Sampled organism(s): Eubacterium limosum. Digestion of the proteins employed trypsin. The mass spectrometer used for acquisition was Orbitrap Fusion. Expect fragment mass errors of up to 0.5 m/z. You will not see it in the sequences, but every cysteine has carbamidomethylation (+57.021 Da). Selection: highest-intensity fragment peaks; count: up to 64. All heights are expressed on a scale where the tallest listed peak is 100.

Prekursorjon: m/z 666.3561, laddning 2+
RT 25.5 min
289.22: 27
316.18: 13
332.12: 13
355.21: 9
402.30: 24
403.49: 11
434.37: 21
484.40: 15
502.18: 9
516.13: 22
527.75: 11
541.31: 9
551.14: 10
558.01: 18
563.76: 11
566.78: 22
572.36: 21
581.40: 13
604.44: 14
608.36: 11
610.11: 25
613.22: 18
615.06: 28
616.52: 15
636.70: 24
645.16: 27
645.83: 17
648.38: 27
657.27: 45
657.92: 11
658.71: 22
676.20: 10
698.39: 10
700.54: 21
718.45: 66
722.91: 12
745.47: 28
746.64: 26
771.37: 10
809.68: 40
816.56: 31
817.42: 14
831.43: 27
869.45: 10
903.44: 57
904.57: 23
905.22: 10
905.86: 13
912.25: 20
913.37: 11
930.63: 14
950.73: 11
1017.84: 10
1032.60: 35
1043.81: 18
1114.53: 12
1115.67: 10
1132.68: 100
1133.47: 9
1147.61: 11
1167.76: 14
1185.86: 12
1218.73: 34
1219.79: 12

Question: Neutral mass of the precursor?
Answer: 1330.698 Da [(m/z − 1.00728) × 2].

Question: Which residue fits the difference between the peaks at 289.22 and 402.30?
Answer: Gap 113.08: leucine or isoleucine (L/I), residue mass 113.08.

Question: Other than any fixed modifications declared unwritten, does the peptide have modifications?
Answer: Nope.

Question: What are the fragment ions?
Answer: y3 289.22 | y4 402.30 | y6 616.52 | y7 745.47 | y8 816.56 | y9 903.44 | y10 1032.60 | y11++ 581.40 | y12 1218.73 | b5 516.13 | b11 1114.53 | b7-H2O 698.39 | prec-H2O++ 657.27 | y9 M+1 904.57 | b11 M+1 1115.67 | y12 M+1 1219.79

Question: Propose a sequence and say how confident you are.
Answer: IGEESAETIIAAK (0.99)